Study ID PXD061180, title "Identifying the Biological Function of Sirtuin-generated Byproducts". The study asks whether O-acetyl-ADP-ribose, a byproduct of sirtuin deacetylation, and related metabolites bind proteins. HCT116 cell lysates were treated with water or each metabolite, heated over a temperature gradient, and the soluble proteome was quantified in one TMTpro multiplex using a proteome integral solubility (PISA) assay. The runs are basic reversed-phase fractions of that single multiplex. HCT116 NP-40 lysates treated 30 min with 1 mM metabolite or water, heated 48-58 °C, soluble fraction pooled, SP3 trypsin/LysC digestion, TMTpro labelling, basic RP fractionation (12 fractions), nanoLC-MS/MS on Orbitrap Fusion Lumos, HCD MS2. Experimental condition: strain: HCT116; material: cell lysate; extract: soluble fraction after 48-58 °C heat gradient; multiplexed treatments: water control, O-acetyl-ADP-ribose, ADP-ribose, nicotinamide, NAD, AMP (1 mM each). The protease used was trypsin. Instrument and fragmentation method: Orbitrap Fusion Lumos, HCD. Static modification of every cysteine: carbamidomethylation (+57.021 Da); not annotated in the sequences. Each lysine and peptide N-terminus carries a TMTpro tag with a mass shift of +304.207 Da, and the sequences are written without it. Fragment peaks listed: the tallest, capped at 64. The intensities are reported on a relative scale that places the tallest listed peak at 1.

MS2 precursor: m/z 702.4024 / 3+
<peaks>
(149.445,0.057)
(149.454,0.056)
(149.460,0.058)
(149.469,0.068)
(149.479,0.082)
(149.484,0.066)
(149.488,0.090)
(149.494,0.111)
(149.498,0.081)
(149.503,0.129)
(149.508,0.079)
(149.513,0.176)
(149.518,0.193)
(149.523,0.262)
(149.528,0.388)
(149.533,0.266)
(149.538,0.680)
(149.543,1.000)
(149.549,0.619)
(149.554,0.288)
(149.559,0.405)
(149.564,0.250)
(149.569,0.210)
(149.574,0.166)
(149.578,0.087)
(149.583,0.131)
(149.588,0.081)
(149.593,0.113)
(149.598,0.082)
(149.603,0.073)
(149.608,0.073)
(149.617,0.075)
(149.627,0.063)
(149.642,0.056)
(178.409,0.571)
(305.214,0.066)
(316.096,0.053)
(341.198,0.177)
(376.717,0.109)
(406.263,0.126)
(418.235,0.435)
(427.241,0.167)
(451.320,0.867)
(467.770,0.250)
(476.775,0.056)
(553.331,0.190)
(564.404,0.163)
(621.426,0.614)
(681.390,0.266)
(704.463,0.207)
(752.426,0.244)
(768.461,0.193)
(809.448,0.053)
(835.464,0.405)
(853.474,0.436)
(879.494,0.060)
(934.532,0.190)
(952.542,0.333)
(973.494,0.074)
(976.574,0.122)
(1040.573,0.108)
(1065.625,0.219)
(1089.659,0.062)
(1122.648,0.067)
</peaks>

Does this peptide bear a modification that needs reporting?
Yes, it is modified: oxidation on M11.

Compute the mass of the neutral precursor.
Result 2104.185 Da; calc: (m/z − 1.00728) × 3.

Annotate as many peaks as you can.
{"451.320": "y_1", "564.404": "y_2", "621.426": "y_3", "768.461": "y_4", "1040.573": "y_7", "406.263": "b_1", "553.331": "b_2", "681.390": "b_3", "752.426": "b_4", "853.474": "b_5", "952.542": "b_6", "1065.625": "b_7", "1122.648": "b_8", "704.463": "y_4-CH4SO", "879.494": "y_5-NH3", "976.574": "y_7-CH4SO", "1089.659": "y_8-CH4SO", "835.464": "b_5-H2O", "934.532": "b_6-H2O", "305.214": "intact tag"}

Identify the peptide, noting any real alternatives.
TFQATVLGSQM[Oxidation]GLK
Confidence: 99%
Other contenders: n/a